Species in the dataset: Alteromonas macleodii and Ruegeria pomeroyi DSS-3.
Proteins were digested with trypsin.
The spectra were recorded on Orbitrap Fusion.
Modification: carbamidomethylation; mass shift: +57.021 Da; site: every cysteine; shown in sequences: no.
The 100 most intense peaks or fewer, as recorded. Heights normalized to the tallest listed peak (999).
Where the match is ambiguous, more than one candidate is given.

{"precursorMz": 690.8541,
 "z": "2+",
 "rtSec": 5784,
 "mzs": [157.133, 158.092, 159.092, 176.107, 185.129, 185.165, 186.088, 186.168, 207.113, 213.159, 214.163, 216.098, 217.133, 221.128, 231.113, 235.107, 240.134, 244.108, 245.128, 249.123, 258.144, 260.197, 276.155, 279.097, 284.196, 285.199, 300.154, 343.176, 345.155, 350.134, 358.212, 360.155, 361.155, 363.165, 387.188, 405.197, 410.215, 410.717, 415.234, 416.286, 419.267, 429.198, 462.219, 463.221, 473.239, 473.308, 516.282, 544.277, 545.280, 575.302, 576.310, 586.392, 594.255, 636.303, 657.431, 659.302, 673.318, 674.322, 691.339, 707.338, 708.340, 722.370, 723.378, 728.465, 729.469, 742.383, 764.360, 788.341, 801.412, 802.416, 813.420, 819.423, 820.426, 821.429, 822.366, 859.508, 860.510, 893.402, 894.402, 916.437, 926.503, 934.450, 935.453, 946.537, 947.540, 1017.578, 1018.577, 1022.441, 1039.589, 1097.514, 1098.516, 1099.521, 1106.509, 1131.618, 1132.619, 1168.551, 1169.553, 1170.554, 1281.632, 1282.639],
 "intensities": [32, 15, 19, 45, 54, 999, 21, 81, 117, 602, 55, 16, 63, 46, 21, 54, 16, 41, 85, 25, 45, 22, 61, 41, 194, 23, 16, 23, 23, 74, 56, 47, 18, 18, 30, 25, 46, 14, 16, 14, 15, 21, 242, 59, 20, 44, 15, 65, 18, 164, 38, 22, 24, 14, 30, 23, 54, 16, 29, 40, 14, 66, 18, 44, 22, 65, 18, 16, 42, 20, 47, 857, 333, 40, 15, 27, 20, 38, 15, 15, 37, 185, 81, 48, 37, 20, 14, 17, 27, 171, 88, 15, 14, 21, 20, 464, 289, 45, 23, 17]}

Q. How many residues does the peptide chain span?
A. 12 residues in total.

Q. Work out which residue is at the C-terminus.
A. Lysine, i.e. K.

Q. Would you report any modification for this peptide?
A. No modifications to list.

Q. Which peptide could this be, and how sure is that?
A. {"VIAYDPFLGEEK": "99%"}

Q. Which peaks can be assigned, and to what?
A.
  276.155 y2
  405.197 y3
  462.219 y4
  575.302 y5
  722.370 y6
  819.423 y7
  410.215 y7++
  934.450 y8
  1097.514 y9
  1168.551 y10
  1281.632 y11
  213.159 b2
  284.196 b3
  258.144 y2-H2O
  387.188 y3-H2O
  801.412 y7-H2O
  916.437 y8-H2O
  544.277 b5-H2O
  185.165 a2
  157.133 internal IA-CO
  185.129 internal IA
  207.113 internal AY-CO
  217.133 internal PF-CO
  235.107 internal AY
  245.128 internal PF
  279.097 internal YD
  300.154 internal LGE
  350.134 internal AYD
  358.212 internal PFL
  360.155 internal DPF
  415.234 internal PFLG
  429.198 internal LGEE
  463.221 internal IAYD
  473.239 internal DPFL
  673.318 internal PFLGEE
  186.168 a2 isotope
  214.163 b2 isotope
  285.199 b3 isotope
  361.155 internal DPF isotope
  410.717 y7++ isotope
  545.280 b5-H2O isotope
  576.310 y5 isotope
  674.322 internal PFLGEE isotope
  723.378 y6 isotope
  802.416 y7-H2O isotope
  820.426 y7 isotope
  821.429 y7 2nd isotope
  935.453 y8 isotope
  1098.516 y9 isotope
  1099.521 y9 2nd isotope
  1169.553 y10 isotope
  1170.554 y10 2nd isotope
  1282.639 y11 isotope
Likely co-fragmented peptide: WGVLLAPQVENR (2+, m/z 691.38): b2 244.108, b3 343.176, y6 742.383, y7 813.420, y8 926.503, y9 1039.589